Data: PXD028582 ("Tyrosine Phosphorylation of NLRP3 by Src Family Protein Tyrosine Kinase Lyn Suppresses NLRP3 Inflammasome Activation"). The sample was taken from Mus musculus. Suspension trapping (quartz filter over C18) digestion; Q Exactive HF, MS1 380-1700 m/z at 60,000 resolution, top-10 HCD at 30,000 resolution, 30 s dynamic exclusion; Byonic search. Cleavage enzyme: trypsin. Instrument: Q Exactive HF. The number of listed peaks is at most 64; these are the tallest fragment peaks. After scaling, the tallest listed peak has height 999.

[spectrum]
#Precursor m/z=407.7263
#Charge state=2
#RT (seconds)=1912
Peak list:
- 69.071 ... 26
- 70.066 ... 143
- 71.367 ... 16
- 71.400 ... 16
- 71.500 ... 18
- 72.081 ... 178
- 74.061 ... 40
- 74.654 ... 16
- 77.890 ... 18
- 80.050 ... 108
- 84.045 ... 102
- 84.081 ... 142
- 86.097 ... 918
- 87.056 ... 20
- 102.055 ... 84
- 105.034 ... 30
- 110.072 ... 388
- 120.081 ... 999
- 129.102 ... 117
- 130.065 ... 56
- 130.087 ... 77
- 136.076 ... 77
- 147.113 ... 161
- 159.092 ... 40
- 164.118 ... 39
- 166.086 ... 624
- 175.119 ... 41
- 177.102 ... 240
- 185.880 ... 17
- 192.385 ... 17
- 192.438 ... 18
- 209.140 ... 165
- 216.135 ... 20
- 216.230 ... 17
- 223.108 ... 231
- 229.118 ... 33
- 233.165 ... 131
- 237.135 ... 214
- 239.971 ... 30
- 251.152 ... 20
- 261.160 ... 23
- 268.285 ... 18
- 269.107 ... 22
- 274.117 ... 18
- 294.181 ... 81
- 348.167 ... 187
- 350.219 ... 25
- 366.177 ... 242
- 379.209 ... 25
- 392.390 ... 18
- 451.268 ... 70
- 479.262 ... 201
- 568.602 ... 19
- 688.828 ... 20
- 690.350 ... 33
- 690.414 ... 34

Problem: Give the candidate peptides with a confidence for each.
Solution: HVEILGF, probable, 90%

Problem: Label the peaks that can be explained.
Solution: 72.081 imm. V, 84.045 imm. E-H2O, 86.097 imm. L/I, 102.055 imm. E, 110.072 imm. H, 120.081 imm. F, 166.086 y1, 209.140 a2, 223.108 y2, 229.118 internal VE, 237.135 b2, 348.167 b3-H2O, 366.177 b3, 451.268 a4, 479.262 b4